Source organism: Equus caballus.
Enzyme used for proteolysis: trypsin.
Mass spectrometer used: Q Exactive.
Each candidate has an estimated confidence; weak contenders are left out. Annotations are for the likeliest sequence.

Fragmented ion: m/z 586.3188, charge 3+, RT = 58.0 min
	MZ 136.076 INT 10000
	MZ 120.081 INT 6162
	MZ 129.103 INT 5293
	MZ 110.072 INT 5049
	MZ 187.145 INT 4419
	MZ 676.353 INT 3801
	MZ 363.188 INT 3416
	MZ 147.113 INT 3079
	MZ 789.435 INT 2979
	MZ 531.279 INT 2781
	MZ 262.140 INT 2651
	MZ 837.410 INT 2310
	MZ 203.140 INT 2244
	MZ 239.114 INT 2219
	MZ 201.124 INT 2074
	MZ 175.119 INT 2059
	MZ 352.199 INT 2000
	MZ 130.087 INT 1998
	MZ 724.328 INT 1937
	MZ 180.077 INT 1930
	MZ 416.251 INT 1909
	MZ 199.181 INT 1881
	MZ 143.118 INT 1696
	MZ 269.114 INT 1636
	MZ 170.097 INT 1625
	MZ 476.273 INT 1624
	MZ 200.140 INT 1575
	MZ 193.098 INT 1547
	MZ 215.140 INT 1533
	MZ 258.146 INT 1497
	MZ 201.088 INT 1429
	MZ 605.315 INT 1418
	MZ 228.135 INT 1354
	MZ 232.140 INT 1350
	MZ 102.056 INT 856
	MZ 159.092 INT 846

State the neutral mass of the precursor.
1755.935 Da, found by subtracting 1.00728 from the m/z and multiplying the difference by 3.

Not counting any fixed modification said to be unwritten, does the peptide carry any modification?
No, none to report.

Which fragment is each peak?
147.113 y1 +K, 262.140 y2 +D, 363.188 y3 +T, 476.273 y4 +I, 605.315 y5 +E, 676.353 y6 +A, 789.435 y7 +L, 215.140 b2 +TI, 352.199 b3 +H, 129.103 y1-H2O, 130.087 y1-NH3, 724.328 b7-H2O, 837.410 b8-H2O, 187.145 a2, 201.088 int AE, 201.124 int SL, 239.114 int HT, 102.056 imm(E), 110.072 imm(H)

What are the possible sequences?
TIHTDSSLLLAEITDK (prob. 99%)

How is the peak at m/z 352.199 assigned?
The signal at m/z 352.199 is annotated b3: the first 3 residues (TIH), charge 1+.